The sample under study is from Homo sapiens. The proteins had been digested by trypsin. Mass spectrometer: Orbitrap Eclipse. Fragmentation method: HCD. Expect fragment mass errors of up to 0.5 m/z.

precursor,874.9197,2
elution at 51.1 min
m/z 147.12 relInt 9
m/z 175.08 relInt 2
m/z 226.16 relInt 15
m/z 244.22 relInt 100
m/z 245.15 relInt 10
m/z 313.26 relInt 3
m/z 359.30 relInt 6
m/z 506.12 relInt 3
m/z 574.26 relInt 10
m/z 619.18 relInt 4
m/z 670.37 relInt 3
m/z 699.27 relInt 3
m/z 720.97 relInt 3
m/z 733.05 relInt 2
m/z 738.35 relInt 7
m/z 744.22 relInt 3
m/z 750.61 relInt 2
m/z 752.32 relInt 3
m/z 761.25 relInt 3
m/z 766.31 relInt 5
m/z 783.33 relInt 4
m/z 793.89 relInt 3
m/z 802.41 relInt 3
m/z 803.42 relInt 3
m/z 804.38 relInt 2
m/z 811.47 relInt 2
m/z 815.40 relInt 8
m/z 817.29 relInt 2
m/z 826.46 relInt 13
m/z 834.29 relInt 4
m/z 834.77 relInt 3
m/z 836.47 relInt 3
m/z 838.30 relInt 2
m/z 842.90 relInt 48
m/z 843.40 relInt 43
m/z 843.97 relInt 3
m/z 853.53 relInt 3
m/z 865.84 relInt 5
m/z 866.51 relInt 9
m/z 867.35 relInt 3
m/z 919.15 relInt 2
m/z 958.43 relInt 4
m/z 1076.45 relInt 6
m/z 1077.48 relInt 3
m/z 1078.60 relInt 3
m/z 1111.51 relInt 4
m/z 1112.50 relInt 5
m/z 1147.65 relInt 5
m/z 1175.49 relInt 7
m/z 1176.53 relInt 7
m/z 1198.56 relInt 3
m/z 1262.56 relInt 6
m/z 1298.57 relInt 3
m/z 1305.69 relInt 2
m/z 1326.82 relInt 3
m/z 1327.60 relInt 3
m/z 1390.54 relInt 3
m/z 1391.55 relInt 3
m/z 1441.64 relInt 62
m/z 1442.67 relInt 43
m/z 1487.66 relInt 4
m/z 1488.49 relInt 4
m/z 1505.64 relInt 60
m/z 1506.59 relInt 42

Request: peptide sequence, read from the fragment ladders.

The precursor appears at m/z 874.9197 with charge 2+; its neutral mass is 1747.825 Da.

y series, C-terminal residue first, counted from water plus a proton (19.018):
y1 147.12: +128.10 = K/Q
y2 244.22: +97.10 = P
y3 359.30: +115.08 = D
y5 574.26: +214.96 = a gap (could be K/Q + S, or N + T, in either order)
y7 836.47: +262.21 = a gap (could be D + F, or D + M(+15.99), or M + M, or V + Y, in either order)
Gap from the last y ion to MH+: 912.36 = a gap of unknown composition

The b ions, taken from the N-terminus, build up from a proton (1.007):
b(n) 619.18: +618.17 = a gap of unknown composition
b(n) 766.31: +147.13 = F
b(n) 1076.45: +310.14 = a gap (could be F + Y, or M(+15.99) + Y, in either order)
b(n) 1175.49: +99.04 = V
b(n) 1262.56: +87.07 = S
b(n) 1390.54: +127.98 = K/Q
b(n) 1505.64: +115.10 = D
From the end of the b ladder to the whole peptide (MH+, less water): 225.18 = a gap (could be K/Q + P, in either order)

Joining the ladders at b 766.31 and y 836.47: 147.06 = a gap consistent with F, or M(+15.99)
Joining the ladders at b 1076.45 and y 836.47: 163.08 = Y

Sequence with mass gaps: (618.17 Da)F(147.06 Da)YVS(K/Q)DP(K/Q).

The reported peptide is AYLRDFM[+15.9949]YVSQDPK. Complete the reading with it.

618.17 = AYLRD (calculated 618.313)
147.06 = M[+15.9949] (calculated 147.035)
Total: 1747.824 Da calculated, 1747.825 Da from the precursor.

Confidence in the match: 99%
Peak labels: {"y1": 147.12, "y2-H2O": 226.16, "y2": 244.22, "y3": 359.30, "y5": 574.26, "b5": 619.18, "a6": 738.35, "b6": 766.31, "y7": 836.47, "b8": 1076.45, "b8 iso1": 1077.48, "y9-H2O": 1112.50, "b9": 1175.49, "b10": 1262.56, "b11": 1390.54, "b11 iso1": 1391.55, "b12-H2O": 1487.66, "b12": 1505.64, "b12 iso1": 1506.59}